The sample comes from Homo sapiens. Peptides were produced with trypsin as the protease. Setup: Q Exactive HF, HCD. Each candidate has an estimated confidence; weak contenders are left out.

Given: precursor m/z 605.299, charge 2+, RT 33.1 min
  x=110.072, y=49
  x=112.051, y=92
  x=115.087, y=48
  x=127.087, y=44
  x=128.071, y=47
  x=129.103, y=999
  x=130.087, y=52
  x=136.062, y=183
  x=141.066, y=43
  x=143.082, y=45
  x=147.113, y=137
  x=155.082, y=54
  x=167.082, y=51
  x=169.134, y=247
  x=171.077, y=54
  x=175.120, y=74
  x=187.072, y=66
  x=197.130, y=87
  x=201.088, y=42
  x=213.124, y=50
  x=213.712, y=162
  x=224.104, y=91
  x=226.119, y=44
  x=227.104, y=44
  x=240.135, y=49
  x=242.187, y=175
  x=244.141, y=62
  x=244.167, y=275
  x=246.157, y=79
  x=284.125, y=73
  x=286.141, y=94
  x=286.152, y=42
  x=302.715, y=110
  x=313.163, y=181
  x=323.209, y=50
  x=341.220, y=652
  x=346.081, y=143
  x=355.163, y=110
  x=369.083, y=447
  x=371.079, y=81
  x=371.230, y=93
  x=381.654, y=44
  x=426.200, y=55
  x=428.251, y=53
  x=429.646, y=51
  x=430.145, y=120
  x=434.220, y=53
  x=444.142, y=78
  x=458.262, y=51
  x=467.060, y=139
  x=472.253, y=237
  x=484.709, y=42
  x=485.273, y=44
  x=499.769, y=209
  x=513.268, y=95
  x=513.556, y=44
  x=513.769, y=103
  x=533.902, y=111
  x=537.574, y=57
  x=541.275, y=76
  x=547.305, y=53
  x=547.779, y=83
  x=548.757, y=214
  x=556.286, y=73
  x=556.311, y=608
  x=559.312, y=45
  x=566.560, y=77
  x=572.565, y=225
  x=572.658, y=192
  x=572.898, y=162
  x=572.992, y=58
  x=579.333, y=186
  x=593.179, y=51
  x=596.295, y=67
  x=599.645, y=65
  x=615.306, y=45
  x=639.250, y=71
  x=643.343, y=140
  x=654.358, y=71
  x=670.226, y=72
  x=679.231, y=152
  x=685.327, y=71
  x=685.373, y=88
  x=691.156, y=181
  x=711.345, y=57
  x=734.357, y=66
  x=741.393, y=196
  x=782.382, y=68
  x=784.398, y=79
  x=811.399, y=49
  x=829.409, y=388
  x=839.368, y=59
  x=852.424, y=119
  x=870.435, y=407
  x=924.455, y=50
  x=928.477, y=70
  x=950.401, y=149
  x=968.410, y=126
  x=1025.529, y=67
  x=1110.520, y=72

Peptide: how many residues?
Residue count: 10.

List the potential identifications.
LKESIS[Phospho]PEAR [99%]

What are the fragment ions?
175.120 y1 +R
246.157 y2 +A
472.253 y4 +PE
639.250 y5 +S[Phospho]
839.368 y7 +SI
968.410 y8 +E
484.709 y8^2+
548.757 y9^2+ +K
242.187 b2 +LK
371.230 b3 +E
458.262 b4 +S
541.275 y5-H3PO4
654.358 y6-H3PO4
741.393 y7-H3PO4
870.435 y8-H3PO4
950.401 y8-H2O
499.769 y9-H3PO4^2+
556.311 parent-H3PO4^2+
596.295 parent-H2O^2+

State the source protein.
Protein FAM217B (FAM217B, Q9NTX9), residues 48 to 57.

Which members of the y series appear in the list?
y1, y2, y4, y5, y7, y8 and y9.